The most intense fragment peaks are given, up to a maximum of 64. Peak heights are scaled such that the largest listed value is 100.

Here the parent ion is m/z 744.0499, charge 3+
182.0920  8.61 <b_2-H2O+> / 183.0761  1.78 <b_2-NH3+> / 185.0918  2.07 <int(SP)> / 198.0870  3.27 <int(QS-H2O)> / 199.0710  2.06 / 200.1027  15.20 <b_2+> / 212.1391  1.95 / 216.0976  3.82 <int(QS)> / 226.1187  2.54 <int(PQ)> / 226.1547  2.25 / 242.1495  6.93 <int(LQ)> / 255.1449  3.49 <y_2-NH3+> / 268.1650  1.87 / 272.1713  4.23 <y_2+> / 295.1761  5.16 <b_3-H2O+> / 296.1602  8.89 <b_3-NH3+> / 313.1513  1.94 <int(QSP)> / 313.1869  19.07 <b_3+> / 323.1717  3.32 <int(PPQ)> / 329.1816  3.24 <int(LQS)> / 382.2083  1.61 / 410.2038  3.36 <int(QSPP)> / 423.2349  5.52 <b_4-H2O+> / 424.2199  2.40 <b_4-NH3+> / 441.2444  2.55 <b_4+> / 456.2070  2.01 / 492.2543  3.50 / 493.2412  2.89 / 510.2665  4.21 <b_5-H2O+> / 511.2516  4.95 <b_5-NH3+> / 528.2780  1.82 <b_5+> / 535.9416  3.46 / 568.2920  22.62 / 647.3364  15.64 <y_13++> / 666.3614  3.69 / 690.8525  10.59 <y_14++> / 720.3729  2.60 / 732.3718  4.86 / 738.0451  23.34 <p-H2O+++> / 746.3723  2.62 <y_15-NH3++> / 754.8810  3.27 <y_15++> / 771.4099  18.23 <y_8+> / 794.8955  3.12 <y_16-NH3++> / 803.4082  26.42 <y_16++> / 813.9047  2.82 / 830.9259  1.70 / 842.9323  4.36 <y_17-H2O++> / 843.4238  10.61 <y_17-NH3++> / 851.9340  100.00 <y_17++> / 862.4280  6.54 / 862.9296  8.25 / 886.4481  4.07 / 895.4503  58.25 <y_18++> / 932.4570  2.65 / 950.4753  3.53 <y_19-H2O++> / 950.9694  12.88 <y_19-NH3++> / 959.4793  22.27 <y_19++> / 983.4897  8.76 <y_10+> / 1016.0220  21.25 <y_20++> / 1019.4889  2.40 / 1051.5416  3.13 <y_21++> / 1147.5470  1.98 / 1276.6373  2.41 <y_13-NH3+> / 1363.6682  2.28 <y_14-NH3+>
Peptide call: QALQSPPQSPGRPN(deam)GSGLANPR
Estimated confidence: 98%
Modifications: deamidation on N14
Molecular formula: C93H152N32O32
Calculated monoisotopic mass: 2229.1250 Da
Precursor mass error: +1.3 ppm
Cleavages seen: 12 of 21

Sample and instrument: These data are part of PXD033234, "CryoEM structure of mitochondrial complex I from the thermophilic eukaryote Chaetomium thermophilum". The specimen is from Thermochaetoides thermophila. Conditions of this sample: material: purified mitochondrial complex I. Enzyme: trypsin. Mass spectrometer Orbitrap Fusion Lumos, fragmentation HCD.